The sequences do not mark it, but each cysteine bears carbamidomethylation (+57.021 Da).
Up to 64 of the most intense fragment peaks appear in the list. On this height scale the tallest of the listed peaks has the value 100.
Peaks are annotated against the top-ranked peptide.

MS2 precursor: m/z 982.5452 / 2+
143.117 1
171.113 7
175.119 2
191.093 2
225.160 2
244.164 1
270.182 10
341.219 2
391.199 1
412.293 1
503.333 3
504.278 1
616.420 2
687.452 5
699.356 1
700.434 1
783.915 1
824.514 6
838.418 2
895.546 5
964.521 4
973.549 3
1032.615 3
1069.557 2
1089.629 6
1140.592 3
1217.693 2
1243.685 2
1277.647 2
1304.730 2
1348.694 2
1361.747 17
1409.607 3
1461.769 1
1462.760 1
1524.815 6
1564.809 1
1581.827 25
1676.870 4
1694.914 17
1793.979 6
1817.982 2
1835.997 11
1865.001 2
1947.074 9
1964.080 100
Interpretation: not identified
Neutral mass: 1963.076 Da

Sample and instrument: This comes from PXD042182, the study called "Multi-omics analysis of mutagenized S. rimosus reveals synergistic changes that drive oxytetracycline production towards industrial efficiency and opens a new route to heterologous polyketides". Source organism: Streptomyces rimosus subsp. rimosus. Digestion protease: trypsin. These spectra were measured on Q Exactive HF. Fragment peaks have been charge-reduced to 1+ wherever their charge could be determined.